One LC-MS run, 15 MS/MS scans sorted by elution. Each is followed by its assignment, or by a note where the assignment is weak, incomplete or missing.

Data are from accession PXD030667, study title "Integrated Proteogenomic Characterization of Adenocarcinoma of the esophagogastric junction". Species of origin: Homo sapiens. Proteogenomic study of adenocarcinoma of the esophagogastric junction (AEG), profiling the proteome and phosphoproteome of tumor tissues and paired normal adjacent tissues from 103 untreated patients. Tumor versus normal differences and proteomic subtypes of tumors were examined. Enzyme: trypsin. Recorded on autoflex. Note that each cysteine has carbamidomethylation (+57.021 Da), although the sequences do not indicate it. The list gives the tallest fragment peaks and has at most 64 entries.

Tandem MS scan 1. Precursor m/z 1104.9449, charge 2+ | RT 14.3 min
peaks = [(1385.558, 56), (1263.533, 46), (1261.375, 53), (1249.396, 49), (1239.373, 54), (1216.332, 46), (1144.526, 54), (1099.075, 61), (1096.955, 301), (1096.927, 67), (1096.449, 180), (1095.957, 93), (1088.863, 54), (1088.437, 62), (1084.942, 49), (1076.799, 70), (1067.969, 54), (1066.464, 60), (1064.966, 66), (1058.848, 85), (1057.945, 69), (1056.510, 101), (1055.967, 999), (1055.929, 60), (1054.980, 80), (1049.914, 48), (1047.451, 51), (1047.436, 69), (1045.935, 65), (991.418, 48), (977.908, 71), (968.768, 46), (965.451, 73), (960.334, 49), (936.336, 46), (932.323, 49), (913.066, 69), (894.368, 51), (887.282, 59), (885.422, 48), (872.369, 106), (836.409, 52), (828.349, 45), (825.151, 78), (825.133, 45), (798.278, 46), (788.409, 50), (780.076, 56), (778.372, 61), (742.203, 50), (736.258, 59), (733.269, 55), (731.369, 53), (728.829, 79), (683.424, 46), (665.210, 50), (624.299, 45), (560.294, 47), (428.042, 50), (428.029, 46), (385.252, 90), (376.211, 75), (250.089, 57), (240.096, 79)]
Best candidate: GSSGCSEAGGAGHEEGRAS[Phospho]PLR - tentative, 60%
Identified fragments:
385.252	y3
665.210	b7
728.829	y14-NH3++
736.258	b8
828.349	y16-H2O++
836.409	y7
872.369	y17-NH3++
960.334	b12-H2O
965.451	y8
1055.967	parent-H3PO4++
1095.957	parent-H2O++
1096.449	parent-NH3++
1096.955	parent-NH3++ isotope

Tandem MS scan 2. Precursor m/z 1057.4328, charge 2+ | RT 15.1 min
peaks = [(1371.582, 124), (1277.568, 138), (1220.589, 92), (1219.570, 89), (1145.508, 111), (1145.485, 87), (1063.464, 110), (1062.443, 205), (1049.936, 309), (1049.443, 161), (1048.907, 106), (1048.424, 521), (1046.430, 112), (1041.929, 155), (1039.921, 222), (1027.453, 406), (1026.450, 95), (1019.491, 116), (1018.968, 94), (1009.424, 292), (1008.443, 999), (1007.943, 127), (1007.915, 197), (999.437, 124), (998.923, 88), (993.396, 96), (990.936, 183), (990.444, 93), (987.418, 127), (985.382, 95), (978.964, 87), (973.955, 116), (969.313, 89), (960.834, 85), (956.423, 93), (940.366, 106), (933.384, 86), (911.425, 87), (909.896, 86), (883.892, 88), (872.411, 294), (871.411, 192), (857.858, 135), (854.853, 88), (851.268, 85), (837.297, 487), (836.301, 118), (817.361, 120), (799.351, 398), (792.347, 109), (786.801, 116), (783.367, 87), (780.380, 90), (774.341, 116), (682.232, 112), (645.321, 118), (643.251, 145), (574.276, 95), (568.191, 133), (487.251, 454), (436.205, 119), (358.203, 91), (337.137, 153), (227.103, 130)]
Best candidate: [Gln->pyro-Glu]-QEDTENHPKT[Phospho]PESAPENK - good, 90%
Calculated mass: 2112.8637 Da; Error: -6.0 ppm; Residues whose order the peaks leave open: Q1-H7, P8-K9, P11-E12, S13-A14, P15-K18
Identified fragments:
487.251	y4
568.191	b5-H2O
645.321	y6
682.232	b6-H2O
780.380	y14-H3PO4++
837.297	b7
871.411	y8
993.396	y17-NH3++
1008.443	parent-H3PO4++
1048.424	parent-H2O++
1062.443	b9
1145.485	b10-H3PO4
1277.568	y11
1371.582	b12-H3PO4

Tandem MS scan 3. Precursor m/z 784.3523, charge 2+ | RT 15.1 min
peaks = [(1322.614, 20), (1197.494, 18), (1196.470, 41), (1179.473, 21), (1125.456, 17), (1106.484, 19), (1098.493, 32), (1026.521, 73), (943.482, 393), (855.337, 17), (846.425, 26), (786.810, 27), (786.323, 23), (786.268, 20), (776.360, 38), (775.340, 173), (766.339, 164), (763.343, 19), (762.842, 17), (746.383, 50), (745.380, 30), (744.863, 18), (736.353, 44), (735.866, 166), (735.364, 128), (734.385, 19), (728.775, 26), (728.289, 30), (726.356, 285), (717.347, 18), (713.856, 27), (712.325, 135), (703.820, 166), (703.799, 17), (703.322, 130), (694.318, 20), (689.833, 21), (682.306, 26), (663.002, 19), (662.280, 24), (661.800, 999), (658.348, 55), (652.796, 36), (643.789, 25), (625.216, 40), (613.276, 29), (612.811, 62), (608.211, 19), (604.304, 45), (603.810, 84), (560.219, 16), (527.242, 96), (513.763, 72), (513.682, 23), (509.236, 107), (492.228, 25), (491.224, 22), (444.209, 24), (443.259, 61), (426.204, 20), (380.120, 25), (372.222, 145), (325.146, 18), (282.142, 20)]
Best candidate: [Acetyl]-TS[Phospho]EKGPSTGDPTLR - tentative, 60%; else [Acetyl]-T[Phospho]SEKGPSTGDPTLR - speculative, 25%
Localization is not certain.
Identified fragments (top candidate):
372.222	y3-NH3
527.242	b5-H3PO4
625.216	b5
658.348	y6
703.820	y13-H2O++
735.364	parent-H3PO4++
735.866	parent-H3PO4++ isotope
775.340	parent-H2O++
846.425	y8
943.482	y9
1179.473	b11

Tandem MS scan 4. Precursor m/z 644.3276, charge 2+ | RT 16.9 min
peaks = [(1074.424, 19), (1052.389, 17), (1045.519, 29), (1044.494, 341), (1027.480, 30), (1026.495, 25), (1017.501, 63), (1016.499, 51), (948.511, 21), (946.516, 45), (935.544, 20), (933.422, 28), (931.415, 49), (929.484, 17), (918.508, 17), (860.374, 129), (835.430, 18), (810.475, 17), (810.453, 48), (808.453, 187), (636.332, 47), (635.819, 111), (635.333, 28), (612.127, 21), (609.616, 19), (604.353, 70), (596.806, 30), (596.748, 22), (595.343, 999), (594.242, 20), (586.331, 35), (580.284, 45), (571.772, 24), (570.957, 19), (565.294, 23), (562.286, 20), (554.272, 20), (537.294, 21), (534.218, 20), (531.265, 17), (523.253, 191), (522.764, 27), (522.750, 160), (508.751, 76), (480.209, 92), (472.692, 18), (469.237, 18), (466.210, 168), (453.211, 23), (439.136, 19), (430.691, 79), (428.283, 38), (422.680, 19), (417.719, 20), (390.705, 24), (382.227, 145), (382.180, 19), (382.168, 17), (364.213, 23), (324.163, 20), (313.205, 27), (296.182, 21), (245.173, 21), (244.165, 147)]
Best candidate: RRS[Phospho]PPADAIPK - firm, 99%
Calculated mass: 1286.6496 Da; Error: -7.0 ppm; Residues whose order the peaks leave open: P4-D7, P10-K11
Identified fragments:
244.165	y2
296.182	b2-NH3
313.205	b2
382.227	b3-H3PO4
428.283	y4
430.691	b7++
466.210	b8++
480.209	b3
522.750	b9++
523.253	b9++ isotope
565.294	internal PPADAI
595.343	parent-H3PO4++
635.333	parent-H2O++
635.819	parent-NH3++
808.453	y8
860.374	b7
931.415	b8
946.516	b9-H3PO4
1016.499	a9
1017.501	a9 isotope
1026.495	b9-H2O
1027.480	b9-NH3
1044.494	b9

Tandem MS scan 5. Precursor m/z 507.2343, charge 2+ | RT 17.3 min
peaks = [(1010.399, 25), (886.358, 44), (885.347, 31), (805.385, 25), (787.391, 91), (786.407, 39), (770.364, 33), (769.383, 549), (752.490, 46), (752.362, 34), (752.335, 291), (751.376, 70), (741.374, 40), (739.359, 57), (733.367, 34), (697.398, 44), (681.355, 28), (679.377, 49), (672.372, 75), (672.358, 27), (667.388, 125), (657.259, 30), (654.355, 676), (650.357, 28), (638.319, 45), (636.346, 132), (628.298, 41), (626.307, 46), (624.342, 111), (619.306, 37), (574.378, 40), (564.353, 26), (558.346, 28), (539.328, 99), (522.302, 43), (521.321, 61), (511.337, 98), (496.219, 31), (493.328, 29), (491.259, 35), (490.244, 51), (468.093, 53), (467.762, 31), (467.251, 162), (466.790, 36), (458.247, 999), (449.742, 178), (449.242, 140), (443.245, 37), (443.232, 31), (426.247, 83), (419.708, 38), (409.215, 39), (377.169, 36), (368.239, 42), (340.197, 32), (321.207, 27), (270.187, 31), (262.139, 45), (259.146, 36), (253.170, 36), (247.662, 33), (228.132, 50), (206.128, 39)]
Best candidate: RLSS[Phospho]LDDK - fair, 75%; else RLS[Phospho]SLDDK - speculative, 20%
Localization is not certain.
Identified fragments (top candidate):
253.170	b2-NH3
262.139	y2
270.187	b2
340.197	b3-NH3
377.169	y3
426.247	b4-H3PO4
458.247	parent-H3PO4++
490.244	y4
539.328	b5-H3PO4
619.306	b5-H2O
654.355	b6-H3PO4
657.259	y5
752.335	b6
769.383	b7-H3PO4

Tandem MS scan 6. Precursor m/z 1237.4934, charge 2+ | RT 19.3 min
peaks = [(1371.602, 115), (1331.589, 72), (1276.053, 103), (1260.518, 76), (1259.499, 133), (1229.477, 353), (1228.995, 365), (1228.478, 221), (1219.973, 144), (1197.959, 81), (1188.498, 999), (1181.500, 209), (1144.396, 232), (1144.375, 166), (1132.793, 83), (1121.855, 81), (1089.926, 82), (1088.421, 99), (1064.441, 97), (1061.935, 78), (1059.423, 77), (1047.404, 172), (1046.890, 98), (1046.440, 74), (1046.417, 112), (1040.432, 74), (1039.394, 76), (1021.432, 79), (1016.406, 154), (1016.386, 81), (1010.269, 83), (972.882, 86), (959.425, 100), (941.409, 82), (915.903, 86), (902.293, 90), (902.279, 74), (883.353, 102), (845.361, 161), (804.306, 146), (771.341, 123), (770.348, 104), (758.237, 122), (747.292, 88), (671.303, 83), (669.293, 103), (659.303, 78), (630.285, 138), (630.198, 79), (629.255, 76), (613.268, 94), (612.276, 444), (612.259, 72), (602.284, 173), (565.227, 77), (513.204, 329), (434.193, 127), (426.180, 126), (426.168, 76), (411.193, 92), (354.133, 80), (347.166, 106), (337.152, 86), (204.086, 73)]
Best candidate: GGGAGGSSVGTGGGGTGGVGGGAGS[Phospho]EDSGDR - tentative, 45%; else GGGAGGSSVGTGGGGTGGVGGGAGSEDS[Phospho]GDR - tentative, 40%
Localization is not certain.
Identified fragments (top candidate):
347.166	y3
426.168	b7-H2O
434.193	y4
513.204	b8-H2O
612.276	b9-H2O
630.285	b9
669.293	b10-H2O
747.292	y7-H3PO4
770.348	b11-H2O
804.306	y8-H3PO4
845.361	b12
902.293	y8
941.409	b14-H2O
959.425	b14
1046.417	y12-H3PO4
1059.423	y25++
1144.396	y12
1188.498	parent-H3PO4++
1228.478	parent-H2O++
1228.995	parent-NH3++

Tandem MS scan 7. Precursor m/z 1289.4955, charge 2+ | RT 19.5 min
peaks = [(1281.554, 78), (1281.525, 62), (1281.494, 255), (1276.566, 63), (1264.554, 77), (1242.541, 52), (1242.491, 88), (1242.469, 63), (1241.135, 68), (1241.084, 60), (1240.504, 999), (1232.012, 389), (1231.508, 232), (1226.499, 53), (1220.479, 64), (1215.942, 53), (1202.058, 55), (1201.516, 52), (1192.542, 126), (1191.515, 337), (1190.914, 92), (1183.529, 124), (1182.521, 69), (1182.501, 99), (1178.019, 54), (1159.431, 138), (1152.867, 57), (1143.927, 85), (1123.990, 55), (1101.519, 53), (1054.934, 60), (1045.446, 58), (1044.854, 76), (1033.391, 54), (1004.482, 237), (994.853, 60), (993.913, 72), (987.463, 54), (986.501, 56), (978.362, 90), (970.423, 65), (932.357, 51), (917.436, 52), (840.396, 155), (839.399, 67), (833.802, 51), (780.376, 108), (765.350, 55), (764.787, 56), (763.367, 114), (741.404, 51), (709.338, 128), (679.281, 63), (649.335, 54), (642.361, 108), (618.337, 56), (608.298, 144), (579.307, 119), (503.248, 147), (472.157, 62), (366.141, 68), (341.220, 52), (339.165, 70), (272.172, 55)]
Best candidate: KYSISS[Phospho]DNS[Phospho]DTTDSHATSTSASR - tentative, 45%; else KYSISS[Phospho]DNSDT[Phospho]TDSHATSTSASR - speculative, 5%
Localization is not certain.
Identified fragments (top candidate):
503.248	y5-H2O
579.307	b5
608.298	y6
709.338	y7
763.367	b7-H3PO4
780.376	y8
917.436	y9
987.463	y10-NH3
994.853	y19-H3PO4++
1004.482	y10
1143.927	y21++
1159.431	b10-H3PO4
1240.504	parent-H3PO4++

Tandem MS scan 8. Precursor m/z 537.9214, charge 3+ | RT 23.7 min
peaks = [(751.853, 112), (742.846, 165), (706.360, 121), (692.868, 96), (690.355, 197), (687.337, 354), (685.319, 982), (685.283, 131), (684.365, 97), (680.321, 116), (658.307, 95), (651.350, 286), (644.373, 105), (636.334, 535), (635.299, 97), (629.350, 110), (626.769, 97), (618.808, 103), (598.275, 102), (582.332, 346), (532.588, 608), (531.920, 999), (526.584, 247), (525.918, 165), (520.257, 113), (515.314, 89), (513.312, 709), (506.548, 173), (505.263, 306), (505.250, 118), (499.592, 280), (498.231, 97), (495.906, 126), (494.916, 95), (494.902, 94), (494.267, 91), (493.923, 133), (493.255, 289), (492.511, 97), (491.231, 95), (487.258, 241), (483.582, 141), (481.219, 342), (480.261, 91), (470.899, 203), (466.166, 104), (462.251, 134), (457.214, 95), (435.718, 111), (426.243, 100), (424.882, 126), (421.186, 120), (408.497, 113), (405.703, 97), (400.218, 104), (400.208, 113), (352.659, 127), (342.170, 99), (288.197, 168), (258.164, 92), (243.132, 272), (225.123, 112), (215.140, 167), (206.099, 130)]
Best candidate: ELGTHLGHSS[Phospho]PQIR - good, 85%
Calculated mass: 1610.7566 Da; Error: -8.8 ppm; Residues whose order the peaks leave open: E1-L2, G3-L6, G7-S9, P11-R14
Identified fragments:
215.140	a2
225.123	b2-H2O
243.132	b2
457.214	y12+++
481.219	y8++
505.263	parent-H3PO4+++
513.312	y4
520.257	b5-H2O
531.920	parent-H2O+++
582.332	y5-H3PO4
636.334	y12-H3PO4++
651.350	b6
680.321	y5
685.319	y12++
690.355	b7-H2O
692.868	y13-H3PO4++

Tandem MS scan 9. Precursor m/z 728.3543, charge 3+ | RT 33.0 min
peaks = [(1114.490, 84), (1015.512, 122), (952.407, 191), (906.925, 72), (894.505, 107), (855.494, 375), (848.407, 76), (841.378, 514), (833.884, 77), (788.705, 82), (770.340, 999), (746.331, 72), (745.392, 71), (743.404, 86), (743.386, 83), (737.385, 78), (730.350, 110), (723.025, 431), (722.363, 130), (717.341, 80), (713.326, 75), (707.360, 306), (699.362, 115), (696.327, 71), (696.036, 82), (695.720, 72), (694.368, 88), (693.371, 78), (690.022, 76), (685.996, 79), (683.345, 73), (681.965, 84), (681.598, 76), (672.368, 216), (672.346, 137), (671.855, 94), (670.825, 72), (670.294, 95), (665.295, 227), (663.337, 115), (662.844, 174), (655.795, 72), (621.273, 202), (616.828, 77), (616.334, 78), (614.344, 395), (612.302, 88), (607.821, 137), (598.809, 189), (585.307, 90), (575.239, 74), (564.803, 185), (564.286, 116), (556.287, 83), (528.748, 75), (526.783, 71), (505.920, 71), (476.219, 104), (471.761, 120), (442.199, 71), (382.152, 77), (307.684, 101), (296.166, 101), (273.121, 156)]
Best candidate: KTAAELLQSQGSQAGGS[Phospho]QTLK - fair, 65%; else KTAAELLQSQGSQAGGSQT[Phospho]LK - speculative, 25%
Localization is not certain.
Identified fragments (top candidate):
273.121	internal SQG
307.684	b6++
471.761	b9++
476.219	y9-H2O++
526.783	b10-H2O++
528.748	y10++
598.809	b12-H2O++
607.821	b12++
614.344	b6
621.273	y12++
655.795	y13-H2O++
662.844	b13-H2O++
663.337	b13-NH3++
671.855	b13++
672.368	y7-H3PO4
707.360	b14++
713.326	y6
722.363	parent-H2O+++
743.404	y8-H3PO4
770.340	y7
841.378	y8
855.494	b8
952.407	y9-NH3
1015.512	y11-H3PO4

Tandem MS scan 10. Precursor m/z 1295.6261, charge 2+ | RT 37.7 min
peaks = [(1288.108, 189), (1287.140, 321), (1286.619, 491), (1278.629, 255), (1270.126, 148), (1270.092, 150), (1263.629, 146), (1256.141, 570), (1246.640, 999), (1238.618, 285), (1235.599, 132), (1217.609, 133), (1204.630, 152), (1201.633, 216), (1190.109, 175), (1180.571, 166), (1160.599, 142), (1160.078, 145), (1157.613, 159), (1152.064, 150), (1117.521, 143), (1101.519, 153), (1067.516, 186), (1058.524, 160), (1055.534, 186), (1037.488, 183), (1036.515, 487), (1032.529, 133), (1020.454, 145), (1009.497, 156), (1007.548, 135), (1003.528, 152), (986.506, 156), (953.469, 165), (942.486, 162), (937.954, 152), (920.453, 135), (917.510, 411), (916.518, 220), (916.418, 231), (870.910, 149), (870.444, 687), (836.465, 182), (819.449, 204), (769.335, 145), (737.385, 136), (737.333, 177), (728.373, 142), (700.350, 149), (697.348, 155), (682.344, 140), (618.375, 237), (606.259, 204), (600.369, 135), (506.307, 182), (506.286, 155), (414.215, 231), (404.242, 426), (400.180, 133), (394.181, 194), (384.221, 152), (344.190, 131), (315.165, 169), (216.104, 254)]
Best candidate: NTGVSPASRPSPGT[Phospho]PTSPSNLTSGLK - tentative, 45%; else NTGVSPASRPS[Phospho]PGTPTSPSNLTSGLK - tentative, 40%
Localization is not certain.
Identified fragments (top candidate):
315.165	internal SNL
404.242	y4
600.369	y6-H2O
618.375	y6
819.449	y8
870.444	b9
916.518	y9
937.954	b20-H3PO4++
986.506	y10-NH3
1003.528	y10
1009.497	y20-NH3++
1036.515	b11-H2O
1037.488	b11-NH3
1101.519	y22-NH3++
1201.633	y12
1238.618	y25++
1246.640	parent-H3PO4++
1286.619	parent-H2O++
1287.140	parent-NH3++

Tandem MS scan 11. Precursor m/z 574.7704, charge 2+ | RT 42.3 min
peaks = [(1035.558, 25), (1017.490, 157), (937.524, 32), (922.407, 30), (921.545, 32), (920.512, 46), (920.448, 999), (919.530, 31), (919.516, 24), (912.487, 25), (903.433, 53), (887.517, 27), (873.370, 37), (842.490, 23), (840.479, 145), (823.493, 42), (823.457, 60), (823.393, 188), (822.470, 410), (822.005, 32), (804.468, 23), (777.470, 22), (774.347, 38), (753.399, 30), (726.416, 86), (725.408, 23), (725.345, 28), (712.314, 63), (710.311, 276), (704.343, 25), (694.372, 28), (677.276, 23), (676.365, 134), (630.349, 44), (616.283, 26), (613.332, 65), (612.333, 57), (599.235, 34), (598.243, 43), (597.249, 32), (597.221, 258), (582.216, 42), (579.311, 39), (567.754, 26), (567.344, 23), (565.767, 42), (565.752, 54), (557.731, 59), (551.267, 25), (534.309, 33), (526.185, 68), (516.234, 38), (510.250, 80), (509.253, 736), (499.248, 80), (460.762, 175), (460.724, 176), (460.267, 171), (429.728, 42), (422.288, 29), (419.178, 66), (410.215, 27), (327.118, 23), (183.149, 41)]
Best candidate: MPPLIADS[Phospho]PK - firm, 99%
Calculated mass: 1147.5348 Da; Error: -7.5 ppm; Residues whose order the peaks leave open: D7-K10
Identified fragments:
460.267	y9-H3PO4++
460.724	y8++
499.248	y5-H3PO4
509.253	y9++
526.185	y4
534.309	b5-H2O
565.767	parent-H2O++
597.221	y5
612.333	y6-H3PO4
710.311	y6
725.408	y7-H3PO4
822.470	y8-H3PO4
823.393	y7
903.433	y8-NH3
919.530	y9-H3PO4
920.448	y8
1017.490	y9

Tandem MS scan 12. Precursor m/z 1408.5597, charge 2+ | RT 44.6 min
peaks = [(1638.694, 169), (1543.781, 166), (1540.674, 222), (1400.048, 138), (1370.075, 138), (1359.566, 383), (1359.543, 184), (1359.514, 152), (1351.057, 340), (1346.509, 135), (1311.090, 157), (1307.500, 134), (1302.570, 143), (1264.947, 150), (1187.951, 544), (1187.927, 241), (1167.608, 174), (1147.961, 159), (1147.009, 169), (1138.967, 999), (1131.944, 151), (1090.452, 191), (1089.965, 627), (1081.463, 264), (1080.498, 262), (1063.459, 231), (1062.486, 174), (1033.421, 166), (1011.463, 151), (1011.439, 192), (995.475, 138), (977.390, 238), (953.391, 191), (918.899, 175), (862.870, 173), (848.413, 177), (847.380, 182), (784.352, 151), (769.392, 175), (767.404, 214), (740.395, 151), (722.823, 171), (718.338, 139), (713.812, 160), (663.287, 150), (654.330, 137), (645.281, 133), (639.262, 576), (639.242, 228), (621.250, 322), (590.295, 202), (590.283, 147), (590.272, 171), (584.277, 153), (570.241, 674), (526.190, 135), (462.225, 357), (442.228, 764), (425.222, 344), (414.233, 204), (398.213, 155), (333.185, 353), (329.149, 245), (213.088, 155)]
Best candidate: QEAIPDLEDS[Phospho]PPVS[Phospho]DSEEQQESAR - good, 95%
Calculated mass: 2815.1110 Da; Error: -2.2 ppm; Residues whose order the peaks leave open: Q1-A3, P5-L7, E8-D9, P11-D15, S16-E17, S22-R24
Identified fragments:
329.149	b3
333.185	y3
414.233	a4
442.228	b4
462.225	y4
570.241	internal PDLED
590.295	y5
718.338	y6
767.404	b7
847.380	y7
1011.463	b9
1063.459	y9
1080.498	b10-H3PO4
1090.452	y19-H3PO4++
1138.967	y20-H3PO4++
1187.951	y20++
1359.566	parent-H3PO4++
1400.048	parent-NH3++
1540.674	b14-H3PO4
1638.694	y14

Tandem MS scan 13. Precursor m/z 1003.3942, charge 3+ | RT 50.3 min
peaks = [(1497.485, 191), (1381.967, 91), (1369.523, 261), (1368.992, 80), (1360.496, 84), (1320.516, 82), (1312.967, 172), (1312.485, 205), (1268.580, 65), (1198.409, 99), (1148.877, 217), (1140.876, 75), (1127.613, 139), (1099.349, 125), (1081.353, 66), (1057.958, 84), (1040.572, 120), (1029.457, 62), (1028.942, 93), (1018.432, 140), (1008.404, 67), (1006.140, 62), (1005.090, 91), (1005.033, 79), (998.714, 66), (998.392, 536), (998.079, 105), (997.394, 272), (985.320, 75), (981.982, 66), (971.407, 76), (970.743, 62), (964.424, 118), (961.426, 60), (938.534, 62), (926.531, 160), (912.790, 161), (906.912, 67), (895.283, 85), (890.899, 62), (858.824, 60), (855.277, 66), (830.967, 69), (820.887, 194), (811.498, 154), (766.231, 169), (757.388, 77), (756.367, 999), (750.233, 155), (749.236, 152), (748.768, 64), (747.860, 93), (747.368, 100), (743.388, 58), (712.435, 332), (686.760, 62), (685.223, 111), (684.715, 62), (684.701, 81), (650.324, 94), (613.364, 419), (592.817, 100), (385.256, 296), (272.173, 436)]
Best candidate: HS[Phospho]TSGTDEGEDGDEPDDGSNDVVDLLPR - speculative, 35%; else HSTS[Phospho]GTDEGEDGDEPDDGSNDVVDLLPR - speculative, 35%; else HST[Phospho]SGTDEGEDGDEPDDGSNDVVDLLPR - speculative, 15%; else HSTSGT[Phospho]DEGEDGDEPDDGSNDVVDLLPR - speculative, 10%
Localization is not certain.
Identified fragments (top candidate):
272.173	y2
385.256	y3
592.817	y11++
613.364	y5
650.324	y12++
684.715	b13++
712.435	y6
747.368	y14-H2O++
747.860	y14-NH3++
748.768	b15-H3PO4++
749.236	b14++
756.367	y14++
766.231	b7
811.498	y7
820.887	y15++
855.277	b16++
895.283	b8
906.912	y17++
912.790	b17++
926.531	y8
964.424	y18++
970.743	parent-H3PO4+++
997.394	parent-H2O+++
1028.942	y19++
1040.572	y9
1081.353	b10
1099.349	b21++
1127.613	y10
1148.877	b22++
1198.409	b23++
1312.485	b25++
1360.496	b26-NH3++
1368.992	b26++
1497.485	b14

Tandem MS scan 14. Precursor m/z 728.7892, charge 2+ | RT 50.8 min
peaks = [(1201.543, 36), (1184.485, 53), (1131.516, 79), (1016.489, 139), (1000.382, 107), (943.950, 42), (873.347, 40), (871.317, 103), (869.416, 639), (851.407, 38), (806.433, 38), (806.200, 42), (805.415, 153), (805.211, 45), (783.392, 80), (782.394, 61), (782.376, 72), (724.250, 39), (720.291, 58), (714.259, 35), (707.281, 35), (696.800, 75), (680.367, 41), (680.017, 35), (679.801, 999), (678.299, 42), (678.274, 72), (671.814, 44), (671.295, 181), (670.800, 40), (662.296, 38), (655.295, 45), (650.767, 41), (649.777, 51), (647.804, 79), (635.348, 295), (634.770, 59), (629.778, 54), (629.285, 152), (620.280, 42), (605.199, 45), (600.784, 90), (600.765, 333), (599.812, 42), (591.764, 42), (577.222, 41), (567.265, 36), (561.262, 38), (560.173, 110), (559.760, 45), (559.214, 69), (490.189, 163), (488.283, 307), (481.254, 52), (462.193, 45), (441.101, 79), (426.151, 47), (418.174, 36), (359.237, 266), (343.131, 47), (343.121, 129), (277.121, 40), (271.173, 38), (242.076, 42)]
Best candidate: TGS[Phospho]DFSM[Oxidation]FEALR - good, 90%; else T[Phospho]GSDFSM[Oxidation]FEALR - speculative, 5%
Localization is not certain.
Calculated mass: 1455.5741 Da; Error: -7.1 ppm; Residues whose order the peaks leave open: G2-S3, A10-R12
Identified fragments (top candidate):
271.173	y2-NH3
343.121	b4-H3PO4
359.237	y3
441.101	b4
488.283	y4
490.189	b5-H3PO4
577.222	b6-H3PO4
600.765	y10-H3PO4++
629.285	y11-H3PO4++
635.348	y5
678.274	y11++
679.801	parent-H3PO4++
696.800	parent-CH4SO++
720.291	parent-NH3++
724.250	b7-H3PO4
782.394	y6
805.415	y7-CH4SO
851.407	y7-H2O
869.416	y7
871.317	b8-H3PO4
1000.382	b9-H3PO4
1016.489	y8
1131.516	y9
1184.485	b11-H3PO4

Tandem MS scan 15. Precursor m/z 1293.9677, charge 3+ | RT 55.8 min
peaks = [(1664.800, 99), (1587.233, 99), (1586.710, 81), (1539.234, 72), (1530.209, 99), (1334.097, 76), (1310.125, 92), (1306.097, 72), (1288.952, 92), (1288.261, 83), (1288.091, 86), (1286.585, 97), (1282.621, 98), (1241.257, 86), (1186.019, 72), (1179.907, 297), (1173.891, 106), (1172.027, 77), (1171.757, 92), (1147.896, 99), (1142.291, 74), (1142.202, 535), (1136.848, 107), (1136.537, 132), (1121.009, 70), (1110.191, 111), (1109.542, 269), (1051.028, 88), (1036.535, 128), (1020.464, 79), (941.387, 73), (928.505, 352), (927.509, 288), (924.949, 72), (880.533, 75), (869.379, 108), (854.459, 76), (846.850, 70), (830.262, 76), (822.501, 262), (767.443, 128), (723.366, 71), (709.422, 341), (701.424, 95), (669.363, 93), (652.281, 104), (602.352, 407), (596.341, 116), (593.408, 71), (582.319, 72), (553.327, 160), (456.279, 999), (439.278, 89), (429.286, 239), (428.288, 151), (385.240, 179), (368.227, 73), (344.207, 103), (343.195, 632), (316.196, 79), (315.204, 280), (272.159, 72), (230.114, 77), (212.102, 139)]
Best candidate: ASAILPGVLGSETLSNEVFQES[Phospho]EEEKQPEVPSSLAK - fair, 75%; else ASAILPGVLGSETLS[Phospho]NEVFQESEEEKQPEVPSSLAK - speculative, 5%
Localization is not certain.
Identified fragments (top candidate):
212.102	b3-H2O
230.114	b3
272.159	internal SAI
343.195	b4
385.240	internal SAIL
428.288	a5
456.279	b5
553.327	b6
602.352	y6
701.424	y7
709.422	b8
822.501	b9
869.379	y15++
927.509	y9
1121.009	y19++
1136.537	y20-H3PO4++
1288.261	parent-NH3+++
1334.097	y23-NH3++